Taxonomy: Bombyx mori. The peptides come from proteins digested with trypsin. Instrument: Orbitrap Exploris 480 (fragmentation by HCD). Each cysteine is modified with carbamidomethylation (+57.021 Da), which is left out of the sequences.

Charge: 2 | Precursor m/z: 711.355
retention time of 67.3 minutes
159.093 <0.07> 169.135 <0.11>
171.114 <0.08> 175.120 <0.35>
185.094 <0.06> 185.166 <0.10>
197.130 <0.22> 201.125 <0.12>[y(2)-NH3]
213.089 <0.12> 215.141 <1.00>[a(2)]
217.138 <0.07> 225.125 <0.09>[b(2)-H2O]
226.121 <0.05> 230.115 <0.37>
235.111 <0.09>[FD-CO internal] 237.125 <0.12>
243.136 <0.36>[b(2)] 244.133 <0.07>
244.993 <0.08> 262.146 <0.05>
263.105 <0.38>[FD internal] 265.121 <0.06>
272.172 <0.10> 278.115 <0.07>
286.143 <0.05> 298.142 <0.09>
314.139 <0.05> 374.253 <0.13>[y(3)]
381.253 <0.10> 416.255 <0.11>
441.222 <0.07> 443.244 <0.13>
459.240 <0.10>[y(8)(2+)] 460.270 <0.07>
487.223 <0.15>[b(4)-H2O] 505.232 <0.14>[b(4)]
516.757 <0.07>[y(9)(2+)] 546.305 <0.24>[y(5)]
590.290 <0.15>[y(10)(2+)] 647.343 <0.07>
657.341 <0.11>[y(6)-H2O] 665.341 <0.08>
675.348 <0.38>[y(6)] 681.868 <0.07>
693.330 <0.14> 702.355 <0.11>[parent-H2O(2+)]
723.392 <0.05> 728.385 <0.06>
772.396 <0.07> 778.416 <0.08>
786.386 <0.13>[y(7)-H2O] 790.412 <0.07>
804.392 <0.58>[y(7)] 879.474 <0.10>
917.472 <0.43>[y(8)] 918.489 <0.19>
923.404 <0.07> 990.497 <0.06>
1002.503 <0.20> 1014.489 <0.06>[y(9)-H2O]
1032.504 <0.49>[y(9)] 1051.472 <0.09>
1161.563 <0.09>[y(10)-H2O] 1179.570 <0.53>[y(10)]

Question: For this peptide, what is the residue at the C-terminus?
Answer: K = lysine.

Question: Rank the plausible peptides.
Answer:
* EIFDLEEGDRAK 99%

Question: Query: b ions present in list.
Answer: b2 and b4.

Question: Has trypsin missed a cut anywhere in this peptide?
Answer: Yes, 1; the enzyme did not cut after R10.

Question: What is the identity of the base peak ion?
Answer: The ion at m/z 215.141 is a(2), corresponding to the first 2 residues (EI), charge 1+, minus CO.